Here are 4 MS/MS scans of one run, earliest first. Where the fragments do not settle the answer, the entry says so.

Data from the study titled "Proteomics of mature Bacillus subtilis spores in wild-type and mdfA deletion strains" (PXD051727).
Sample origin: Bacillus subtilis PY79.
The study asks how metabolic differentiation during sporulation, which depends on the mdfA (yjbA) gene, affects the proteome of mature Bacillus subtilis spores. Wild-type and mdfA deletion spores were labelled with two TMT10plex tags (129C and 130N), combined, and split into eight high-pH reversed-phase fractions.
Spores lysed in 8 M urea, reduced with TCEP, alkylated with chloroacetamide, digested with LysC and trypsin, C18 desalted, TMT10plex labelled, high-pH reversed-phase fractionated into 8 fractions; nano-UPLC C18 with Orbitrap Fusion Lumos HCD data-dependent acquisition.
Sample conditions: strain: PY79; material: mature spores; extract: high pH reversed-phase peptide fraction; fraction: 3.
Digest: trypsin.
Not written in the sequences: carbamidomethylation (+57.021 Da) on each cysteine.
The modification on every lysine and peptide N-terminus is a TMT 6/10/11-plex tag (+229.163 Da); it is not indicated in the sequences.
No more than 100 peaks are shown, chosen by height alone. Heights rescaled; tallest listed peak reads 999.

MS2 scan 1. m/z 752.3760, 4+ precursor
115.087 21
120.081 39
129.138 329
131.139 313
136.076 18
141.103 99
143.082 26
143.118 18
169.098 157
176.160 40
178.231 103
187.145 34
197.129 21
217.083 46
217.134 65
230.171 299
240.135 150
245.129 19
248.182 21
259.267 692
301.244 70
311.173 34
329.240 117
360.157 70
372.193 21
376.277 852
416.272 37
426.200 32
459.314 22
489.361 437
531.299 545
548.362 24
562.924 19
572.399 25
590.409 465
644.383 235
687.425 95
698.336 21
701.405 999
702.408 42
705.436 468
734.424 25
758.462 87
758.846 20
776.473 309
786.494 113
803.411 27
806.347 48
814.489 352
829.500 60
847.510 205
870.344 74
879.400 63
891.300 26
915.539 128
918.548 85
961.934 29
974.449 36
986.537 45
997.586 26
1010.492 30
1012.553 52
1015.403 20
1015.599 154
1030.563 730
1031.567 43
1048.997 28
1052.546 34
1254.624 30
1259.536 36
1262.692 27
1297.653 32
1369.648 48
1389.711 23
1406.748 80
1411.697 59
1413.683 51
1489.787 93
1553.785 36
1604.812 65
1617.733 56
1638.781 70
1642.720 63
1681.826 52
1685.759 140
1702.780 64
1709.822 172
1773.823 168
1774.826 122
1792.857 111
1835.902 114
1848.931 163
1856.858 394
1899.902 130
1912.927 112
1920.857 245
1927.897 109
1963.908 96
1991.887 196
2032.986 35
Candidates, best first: no confident match

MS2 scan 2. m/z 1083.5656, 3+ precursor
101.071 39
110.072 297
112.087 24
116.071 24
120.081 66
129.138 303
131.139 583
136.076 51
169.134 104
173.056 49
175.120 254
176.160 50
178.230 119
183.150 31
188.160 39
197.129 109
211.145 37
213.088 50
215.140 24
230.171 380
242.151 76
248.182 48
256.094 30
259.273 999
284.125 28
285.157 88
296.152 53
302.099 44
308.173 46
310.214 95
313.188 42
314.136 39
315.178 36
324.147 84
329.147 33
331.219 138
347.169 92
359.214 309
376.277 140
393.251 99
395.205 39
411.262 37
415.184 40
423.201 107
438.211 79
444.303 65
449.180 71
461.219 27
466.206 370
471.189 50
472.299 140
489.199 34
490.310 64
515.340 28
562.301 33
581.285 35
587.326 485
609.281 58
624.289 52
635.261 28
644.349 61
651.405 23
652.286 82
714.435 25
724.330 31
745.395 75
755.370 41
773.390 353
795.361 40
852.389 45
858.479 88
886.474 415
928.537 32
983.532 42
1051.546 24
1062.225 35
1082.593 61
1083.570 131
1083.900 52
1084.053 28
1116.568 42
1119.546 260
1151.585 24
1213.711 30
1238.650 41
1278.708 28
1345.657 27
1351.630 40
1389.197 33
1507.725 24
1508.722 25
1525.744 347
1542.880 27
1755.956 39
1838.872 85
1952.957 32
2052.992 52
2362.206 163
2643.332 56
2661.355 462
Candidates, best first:
1) ELDGELPVLTLPTDYSRPAVQTFEGDR at M+1 | 0.99
Backbone bonds with an ion: 15 of 26 | Stretches of unproven order: V8-L9, T10-L11, P12-D14, Y15-R17, P18-V20, T22-E24, G25-D26
Peak annotations: 101.07 immonium Q; 112.09 immonium R-NH3; 120.08 immonium F; 129.14 tag reporter; 131.14 tag reporter; 136.08 immonium Y; 169.13 PV-CO internal; 173.06 DG internal; 175.12 y1; 183.15 LP-CO internal; 197.13 PV internal; 211.15 LP internal; 215.14 LT internal; 230.17 cleaved tag; 302.10 DGE internal; 310.21 LPV internal; 314.14 PTD internal; 331.22 a1; 347.17 y3; 359.21 b1; 411.26 PVLT internal; 415.18 LDGE internal; 444.30 a2; 472.30 b2; 587.33 b3; 644.35 b4; 724.33 y6; 745.40 a5; 773.39 b5; 852.39 y7; 858.48 a6; 886.47 b6; 983.53 b7; 1119.55 y10; 1278.71 b10-H2O; 1345.66 y12-NH3; 1507.73 y13-H2O; 1508.72 y13-NH3; 1525.74 y13; 1838.87 y16; 2052.99 y18; 2362.21 y21; 2643.33 y24-H2O; 2661.36 y24

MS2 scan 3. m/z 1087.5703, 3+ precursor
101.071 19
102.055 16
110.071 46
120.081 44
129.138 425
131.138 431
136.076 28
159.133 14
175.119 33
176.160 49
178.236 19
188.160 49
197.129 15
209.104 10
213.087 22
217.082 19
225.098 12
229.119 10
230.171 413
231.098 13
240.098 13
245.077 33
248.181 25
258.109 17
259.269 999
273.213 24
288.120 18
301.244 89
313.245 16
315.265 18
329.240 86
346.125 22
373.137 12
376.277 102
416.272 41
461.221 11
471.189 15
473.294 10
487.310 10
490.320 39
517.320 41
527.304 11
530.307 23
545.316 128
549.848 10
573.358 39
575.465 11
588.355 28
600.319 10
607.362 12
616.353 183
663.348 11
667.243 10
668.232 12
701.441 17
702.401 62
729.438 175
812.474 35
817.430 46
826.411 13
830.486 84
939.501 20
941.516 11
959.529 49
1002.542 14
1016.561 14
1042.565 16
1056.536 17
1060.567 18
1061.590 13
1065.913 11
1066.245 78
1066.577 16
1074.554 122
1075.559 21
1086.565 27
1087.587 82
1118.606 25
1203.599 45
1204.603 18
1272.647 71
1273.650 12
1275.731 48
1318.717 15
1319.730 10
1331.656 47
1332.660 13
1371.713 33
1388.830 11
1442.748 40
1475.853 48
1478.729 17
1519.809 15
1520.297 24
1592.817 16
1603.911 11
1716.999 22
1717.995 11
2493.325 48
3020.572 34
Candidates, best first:
1) VSEALTEDEQFLQSLTKDEM[Oxidation]NK at M+2 | 0.90
2) VSEALTEDEQFLQ[Deamidated]SLTKDEM[Oxidation]NK at M+1 | 0.05
Deamidation and a 13C precursor both add about 1 Da.
Backbone bonds with an ion: 14 of 21 | Stretches of unproven order: L12-D18, E19-M20
Peak annotations for the first candidate: 101.07 immonium Q; 102.06 immonium E; 120.08 immonium F; 129.14 tag reporter; 131.14 tag reporter; 230.17 cleaved tag; 288.12 SEA internal; 301.24 a1; 329.24 b1; 346.13 TED internal; 373.14 DEQ internal; 376.28 y1; 416.27 b2; 473.29 y2-NH3; 490.32 y2; 517.32 a3; 527.30 b3-H2O; 545.32 b3; 573.36 y3-CH4SO; 588.36 a4; 616.35 b4; 701.44 a5; 702.40 y4-CH4SO; 729.44 b5; 812.47 b6-H2O; 817.43 y5-CH4SO; 830.49 b6; 941.52 b7-H2O; 959.53 b7; 1056.54 b8-H2O; 1074.55 b8; 1075.56 b8 isotope; 1203.60 b9; 1204.60 b9 isotope; 1275.73 y7-CH4SO; 1331.66 b10; 1332.66 b10 isotope; 1388.83 y8-CH4SO; 1475.85 y9-CH4SO; 1478.73 b11; 1603.91 y10-CH4SO; 1717.00 y11-CH4SO; 1718.00 y11-CH4SO isotope; 2493.33 b18

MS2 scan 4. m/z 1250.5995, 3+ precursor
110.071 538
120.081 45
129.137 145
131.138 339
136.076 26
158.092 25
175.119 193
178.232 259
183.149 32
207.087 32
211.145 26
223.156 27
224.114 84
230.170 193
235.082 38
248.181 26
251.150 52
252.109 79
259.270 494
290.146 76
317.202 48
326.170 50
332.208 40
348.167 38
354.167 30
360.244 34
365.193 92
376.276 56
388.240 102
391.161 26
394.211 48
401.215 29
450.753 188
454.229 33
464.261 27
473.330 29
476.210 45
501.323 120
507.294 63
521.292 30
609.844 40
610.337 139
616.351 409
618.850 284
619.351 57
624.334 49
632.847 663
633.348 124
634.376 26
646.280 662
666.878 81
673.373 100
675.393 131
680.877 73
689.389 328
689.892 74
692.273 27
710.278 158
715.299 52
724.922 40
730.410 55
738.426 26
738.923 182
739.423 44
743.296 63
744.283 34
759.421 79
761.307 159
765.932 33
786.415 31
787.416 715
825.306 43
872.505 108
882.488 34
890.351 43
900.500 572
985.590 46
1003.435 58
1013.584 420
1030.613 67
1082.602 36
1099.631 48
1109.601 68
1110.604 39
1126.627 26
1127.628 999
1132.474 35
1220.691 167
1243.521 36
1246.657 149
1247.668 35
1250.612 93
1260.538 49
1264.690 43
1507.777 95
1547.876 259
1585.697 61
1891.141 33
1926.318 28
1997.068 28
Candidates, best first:
1) SALDGNLLNHLVAFENYPLDQELEN[Deamidated]GSM[Oxidation]EDR | 0.90
Backbone bonds with an ion: 17 of 30 | Stretches of unproven order: F14-E24, G26-E29
Peak annotations: 110.07 immonium H; 120.08 immonium F; 129.14 tag reporter; 131.14 tag reporter; 136.08 immonium Y; 158.09 y1-NH3; 175.12 y1; 183.15 PL-CO internal; 211.15 PL internal; 223.16 HL-CO internal; 224.11 NH-CO internal; 230.17 cleaved tag; 251.15 HL internal; 252.11 NH internal; 290.15 y2; 317.20 b1; 326.17 PLD internal; 360.24 a2; 365.19 LNH internal; 388.24 b2; 391.16 FEN internal; 454.23 PLDQ internal; 464.26 NHLV internal; 473.33 a3; 501.32 b3; 616.35 b4; 624.33 b10-NH3++; 632.85 b10++; 633.35 b10++ isotope; 646.28 y6-CH4SO; 673.37 b5; 680.88 b11-NH3++; 689.39 b11++; 689.89 b11++ isotope; 692.27 y6-H2O; 710.28 y6; 730.41 b12-NH3++; 738.92 b12++; 739.42 b12++ isotope; 759.42 a6; 761.31 y7-CH4SO; 765.93 b13-NH3++; 787.42 b6; 825.31 y7; 872.51 a7; 882.49 b7-H2O; 890.35 y8-CH4SO; 900.50 b7; 985.59 a8; 1003.44 y9-CH4SO; 1013.58 b8; 1099.63 a9; 1127.63 b9; 1132.47 y10-CH4SO; 1260.54 y11-CH4SO; 1264.69 b10; 1547.88 b13; 1585.70 y14-CH4SO